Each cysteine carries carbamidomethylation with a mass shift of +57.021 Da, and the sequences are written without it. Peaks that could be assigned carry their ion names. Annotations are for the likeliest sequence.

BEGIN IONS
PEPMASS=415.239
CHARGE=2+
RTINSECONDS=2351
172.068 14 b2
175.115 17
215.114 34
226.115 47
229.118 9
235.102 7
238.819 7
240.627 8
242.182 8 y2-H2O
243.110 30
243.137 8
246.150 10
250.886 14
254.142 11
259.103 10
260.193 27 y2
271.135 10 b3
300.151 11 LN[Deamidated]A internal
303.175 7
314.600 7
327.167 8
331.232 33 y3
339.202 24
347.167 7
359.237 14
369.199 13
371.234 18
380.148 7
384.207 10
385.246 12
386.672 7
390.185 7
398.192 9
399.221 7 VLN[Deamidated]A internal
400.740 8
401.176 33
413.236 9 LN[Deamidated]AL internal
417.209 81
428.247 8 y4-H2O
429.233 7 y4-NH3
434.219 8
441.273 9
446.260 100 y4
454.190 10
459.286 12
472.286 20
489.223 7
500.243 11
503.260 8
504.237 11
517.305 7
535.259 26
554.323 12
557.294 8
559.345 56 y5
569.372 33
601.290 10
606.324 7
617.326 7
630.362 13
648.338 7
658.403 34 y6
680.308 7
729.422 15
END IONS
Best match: GNVLN[Deamidated]ALK (prob. 0.99)
Modifications: deamidation on N5; Calculated monoisotopic mass: 828.4705 Da; Intensity explained: 31%; Backbone bonds with an ion: 5 of 7; Protein: Internal virion protein (gp37, A9J7C5); Measured neutral mass: 828.463 Da

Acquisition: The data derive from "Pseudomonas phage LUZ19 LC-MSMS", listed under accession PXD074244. The sample derives from Pseudomonas phage LUZ19. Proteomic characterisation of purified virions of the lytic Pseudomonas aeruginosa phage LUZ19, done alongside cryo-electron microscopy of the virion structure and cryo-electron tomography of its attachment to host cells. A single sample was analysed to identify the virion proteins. Proteins were proteolysed with trypsin. Measured on impact II.